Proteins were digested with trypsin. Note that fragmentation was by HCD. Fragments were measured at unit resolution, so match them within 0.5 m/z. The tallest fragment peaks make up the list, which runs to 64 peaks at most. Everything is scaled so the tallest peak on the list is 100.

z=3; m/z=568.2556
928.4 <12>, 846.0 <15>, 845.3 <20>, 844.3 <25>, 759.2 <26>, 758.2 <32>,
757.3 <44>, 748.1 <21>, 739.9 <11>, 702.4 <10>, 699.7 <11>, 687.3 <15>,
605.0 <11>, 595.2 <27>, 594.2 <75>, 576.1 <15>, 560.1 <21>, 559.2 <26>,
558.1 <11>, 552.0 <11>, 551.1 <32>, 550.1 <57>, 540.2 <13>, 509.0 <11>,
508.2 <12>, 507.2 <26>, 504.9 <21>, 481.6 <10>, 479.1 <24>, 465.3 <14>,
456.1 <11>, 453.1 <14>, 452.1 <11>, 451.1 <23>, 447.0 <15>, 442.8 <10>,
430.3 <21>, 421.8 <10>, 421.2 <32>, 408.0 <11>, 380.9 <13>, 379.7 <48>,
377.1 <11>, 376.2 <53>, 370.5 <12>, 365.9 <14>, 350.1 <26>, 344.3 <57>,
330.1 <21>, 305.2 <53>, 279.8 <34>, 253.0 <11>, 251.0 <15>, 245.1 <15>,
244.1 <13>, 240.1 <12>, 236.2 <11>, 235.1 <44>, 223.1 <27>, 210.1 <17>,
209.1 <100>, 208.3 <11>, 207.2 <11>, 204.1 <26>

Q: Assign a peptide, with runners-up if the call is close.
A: AHPHDEATSYSMATGK
Estimated confidence: 99%
Other candidates: -

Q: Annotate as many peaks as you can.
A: [(209.1, "b2"), (594.2, "y6"), (344.3, "b6++"), (305.2, "y3"), (376.2, "y4"), (379.7, "b7++"), (757.3, "y7"), (279.8, "b5++"), (421.2, "b8-H2O++"), (595.2, "y6 M+1"), (507.2, "y5"), (204.1, "y2"), (844.3, "y8"), (430.3, "b8++"), (687.3, "b6"), (540.2, "b5-H2O"), (508.2, "y5 M+1"), (699.7, "b13++ or y13++"), (558.1, "b5"), (377.1, "y4 M+1")]

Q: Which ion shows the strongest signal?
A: At m/z 209.1: b2, corresponding to the first 2 residues (AH), charge 1+.